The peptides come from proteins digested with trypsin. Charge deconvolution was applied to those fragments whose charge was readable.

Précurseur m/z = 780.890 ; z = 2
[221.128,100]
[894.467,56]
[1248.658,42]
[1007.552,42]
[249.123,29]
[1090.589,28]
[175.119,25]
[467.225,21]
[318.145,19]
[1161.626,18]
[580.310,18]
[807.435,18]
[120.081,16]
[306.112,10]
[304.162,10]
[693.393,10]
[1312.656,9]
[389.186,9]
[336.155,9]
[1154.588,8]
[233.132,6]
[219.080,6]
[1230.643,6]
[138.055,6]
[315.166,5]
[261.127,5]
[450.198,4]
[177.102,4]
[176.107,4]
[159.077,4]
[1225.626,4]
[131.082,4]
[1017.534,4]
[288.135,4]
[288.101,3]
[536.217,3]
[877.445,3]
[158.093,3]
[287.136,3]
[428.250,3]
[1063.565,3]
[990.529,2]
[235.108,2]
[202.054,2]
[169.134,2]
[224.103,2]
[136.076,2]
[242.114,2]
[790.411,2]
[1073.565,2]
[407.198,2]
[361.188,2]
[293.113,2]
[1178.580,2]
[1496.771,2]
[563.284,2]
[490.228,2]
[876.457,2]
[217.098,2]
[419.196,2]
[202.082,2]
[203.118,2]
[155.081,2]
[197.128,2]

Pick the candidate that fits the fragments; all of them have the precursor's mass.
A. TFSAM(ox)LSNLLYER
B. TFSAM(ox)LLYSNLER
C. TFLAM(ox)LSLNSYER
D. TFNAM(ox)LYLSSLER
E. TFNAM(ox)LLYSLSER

It is A, TFSAM(ox)LSNLLYER. How many b and y ions does each candidate match? 13 for A, 10 for B, 5 for C, 4 for D and 4 for E.

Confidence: secure, 99%
Peak labels: 175.119 y1, 304.162 y2, 467.225 y3, 580.310 y4, 693.393 y5, 807.435 y6, 894.467 y7, 1007.552 y8, 1154.588 y9, 1225.626 y10, 1312.656 y11, 249.123 b2, 336.155 b3, 158.093 y1-NH3, 287.136 y2-NH3, 450.198 y3-NH3, 563.284 y4-NH3, 790.411 y6-NH3, 876.457 y7-H2O, 877.445 y7-NH3, 990.529 y8-NH3, 1090.589 y9-CH4SO, 1161.626 y10-CH4SO, 1248.658 y11-CH4SO, 318.145 b3-H2O, 389.186 b4-H2O, 490.228 b5-CH4SO, 536.217 b5-H2O, 221.128 a2, 131.082 internal SA-CO, 159.077 internal SA, 202.082 internal SN, 217.098 internal FS-H2O, 219.080 internal AM(ox), 233.132 internal M(ox)L-CO, 235.108 internal FS, 261.127 internal M(ox)L, 288.101 internal SAM(ox)-H2O, 293.113 internal YE, 306.112 internal SAM(ox), 315.166 internal LSN, 419.196 internal SAM(ox)L, 428.250 internal LSNL, 120.081 imm F, 136.076 imm Y